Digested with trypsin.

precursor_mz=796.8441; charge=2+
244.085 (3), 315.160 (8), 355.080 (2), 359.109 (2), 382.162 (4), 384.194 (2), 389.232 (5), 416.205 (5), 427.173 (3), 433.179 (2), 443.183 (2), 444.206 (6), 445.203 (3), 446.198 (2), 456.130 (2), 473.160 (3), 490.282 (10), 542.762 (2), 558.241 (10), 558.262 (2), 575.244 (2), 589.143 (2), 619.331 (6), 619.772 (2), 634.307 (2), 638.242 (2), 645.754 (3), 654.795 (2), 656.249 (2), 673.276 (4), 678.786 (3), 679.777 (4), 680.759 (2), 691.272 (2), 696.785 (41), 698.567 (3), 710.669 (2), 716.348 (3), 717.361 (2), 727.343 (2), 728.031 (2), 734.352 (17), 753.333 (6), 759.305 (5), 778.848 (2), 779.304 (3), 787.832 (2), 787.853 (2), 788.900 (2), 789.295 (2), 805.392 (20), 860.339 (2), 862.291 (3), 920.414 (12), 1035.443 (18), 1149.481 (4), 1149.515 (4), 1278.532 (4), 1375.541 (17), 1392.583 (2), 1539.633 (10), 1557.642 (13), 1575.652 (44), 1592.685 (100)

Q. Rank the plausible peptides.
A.
  SLNENDDADETEIK	0.99

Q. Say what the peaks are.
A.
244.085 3 unknown
315.160 8 b3
355.080 2 unknown
359.109 2 unknown
382.162 4 unknown
384.194 2 unknown
389.232 5 y3
416.205 5 unknown
427.173 3 b4-NH3
433.179 2 unknown
443.183 2 unknown
444.206 6 b4
445.203 3 unknown
446.198 2 unknown
456.130 2 unknown
473.160 3 int. NEND
490.282 10 y4
542.762 2 unknown
558.241 10 b5
558.262 2 unknown
575.244 2 y10++
589.143 2 unknown
619.331 6 y5
619.772 2 unknown
634.307 2 unknown
638.242 2 unknown
645.754 3 unknown
654.795 2 unknown
656.249 2 b6-NH3
673.276 4 b6
678.786 3 unknown
679.777 4 unknown
680.759 2 unknown
691.272 2 unknown
696.785 41 y12++
698.567 3 unknown
710.669 2 unknown
716.348 3 y6-H2O
717.361 2 unknown
727.343 2 unknown
728.031 2 unknown
734.352 17 y6
753.333 6 y13++
759.305 5 unknown
778.848 2 unknown
779.304 3 unknown
787.832 2 unknown
787.853 2 parent-H2O++
788.900 2 unknown
789.295 2 unknown
805.392 20 y7
860.339 2 unknown
862.291 3 unknown
920.414 12 y8
1035.443 18 y9
1149.481 4 y10
1149.515 4 unknown
1278.532 4 y11
1375.541 17 y12-NH3
1392.583 2 y12
1539.633 10 unknown
1557.642 13 unknown
1575.652 44 unknown
1592.685 100 parent

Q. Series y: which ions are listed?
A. y3, y4, y5, y6, y7, y8, y9, y10, y11, y12 and y13.

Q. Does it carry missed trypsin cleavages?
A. It has none.

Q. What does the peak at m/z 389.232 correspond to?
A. What appears at m/z 389.232 is y3, namely the last 3 residues (EIK), charge 1+.